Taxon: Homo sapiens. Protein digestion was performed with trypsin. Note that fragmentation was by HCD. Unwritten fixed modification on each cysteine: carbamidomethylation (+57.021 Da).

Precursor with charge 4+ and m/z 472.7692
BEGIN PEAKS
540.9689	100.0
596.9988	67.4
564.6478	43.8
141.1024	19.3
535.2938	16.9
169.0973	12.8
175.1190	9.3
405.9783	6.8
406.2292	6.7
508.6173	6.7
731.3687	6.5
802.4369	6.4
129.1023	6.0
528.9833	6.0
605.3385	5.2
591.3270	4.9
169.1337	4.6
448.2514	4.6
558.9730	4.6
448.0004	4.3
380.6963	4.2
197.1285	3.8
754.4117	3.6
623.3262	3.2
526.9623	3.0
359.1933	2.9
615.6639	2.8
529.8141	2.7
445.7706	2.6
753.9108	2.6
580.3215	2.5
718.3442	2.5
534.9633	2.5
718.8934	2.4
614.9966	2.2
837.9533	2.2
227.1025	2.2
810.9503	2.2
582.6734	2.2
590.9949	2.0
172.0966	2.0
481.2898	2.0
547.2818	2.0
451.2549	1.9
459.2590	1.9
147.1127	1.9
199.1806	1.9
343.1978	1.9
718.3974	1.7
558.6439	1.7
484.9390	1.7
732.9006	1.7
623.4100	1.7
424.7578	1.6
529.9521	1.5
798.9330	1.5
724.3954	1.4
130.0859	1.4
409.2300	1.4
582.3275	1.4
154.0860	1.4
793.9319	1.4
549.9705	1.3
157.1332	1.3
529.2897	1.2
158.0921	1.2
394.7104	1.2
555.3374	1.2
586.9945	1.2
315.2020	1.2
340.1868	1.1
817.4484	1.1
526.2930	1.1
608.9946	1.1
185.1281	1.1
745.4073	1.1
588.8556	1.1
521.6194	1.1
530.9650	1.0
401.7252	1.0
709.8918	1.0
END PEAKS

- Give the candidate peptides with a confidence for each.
  VPAPASRPKPRPSPSSTR
Probability: 99%
Other contenders: none found

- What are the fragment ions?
  - internal-PA-CO, 141.10
- y1-NH3, 158.09
- internal-PA, 169.10
- a2, 169.13
- y1, 175.12
- b2, 197.13
- y15^4, 405.98
- y15^4 iso1, 406.23
- y17^4, 448.00
- y17^4 iso1, 448.25
- y13^3, 484.94
- y14^3, 508.62
- y15^3, 540.97
- y5, 547.28
- y16^3, 564.65
- internal-PAPASR, 580.32
- y17^3, 597.00
- y11^2, 605.34
- y13-NH3^2, 718.40
- y13-NH3^2 iso1, 718.89
- y7, 731.37
- y14-NH3^2, 753.91
- y14-NH3^2 iso1, 754.41
- y15-NH3^2, 802.44
- y15^2, 810.95
- y16-NH3^2, 837.95